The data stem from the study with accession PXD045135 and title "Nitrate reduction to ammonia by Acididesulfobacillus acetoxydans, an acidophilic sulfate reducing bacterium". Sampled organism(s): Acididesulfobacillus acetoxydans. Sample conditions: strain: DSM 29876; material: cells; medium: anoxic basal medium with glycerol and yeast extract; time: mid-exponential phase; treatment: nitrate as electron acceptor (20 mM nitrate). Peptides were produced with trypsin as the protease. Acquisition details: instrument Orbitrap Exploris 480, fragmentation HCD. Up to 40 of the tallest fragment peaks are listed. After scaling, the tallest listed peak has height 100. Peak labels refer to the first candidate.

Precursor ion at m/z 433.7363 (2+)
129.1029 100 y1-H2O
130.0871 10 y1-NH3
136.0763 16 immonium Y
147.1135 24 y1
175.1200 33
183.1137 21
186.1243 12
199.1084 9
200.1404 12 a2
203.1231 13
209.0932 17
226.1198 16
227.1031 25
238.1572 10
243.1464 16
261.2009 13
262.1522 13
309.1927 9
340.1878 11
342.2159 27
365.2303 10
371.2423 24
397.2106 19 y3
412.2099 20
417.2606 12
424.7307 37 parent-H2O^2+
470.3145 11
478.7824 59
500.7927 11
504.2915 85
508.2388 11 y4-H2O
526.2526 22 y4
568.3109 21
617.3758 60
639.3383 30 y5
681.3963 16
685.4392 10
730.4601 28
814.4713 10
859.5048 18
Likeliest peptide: QVIESYK (prob. 98%)
Mods: none | Molecular formula: C39H63N9O13 | Precursor error: +4.1 ppm | Bond coverage: 4 of 6 | Species: Acididesulfobacillus acetoxydans | Precursor neutral mass: 865.458 Da | Order not shown by the fragments: Q1-V2, S5-Y6
Further peaks fit a co-eluting peptide: NKVPEILSNKR/3 at m/z 433.26, with y1 175.12, b2 243.15, b3 342.22, y4 504.29, b5 568.31, y5 617.38, b6 681.40, y6 730.46, y7 859.50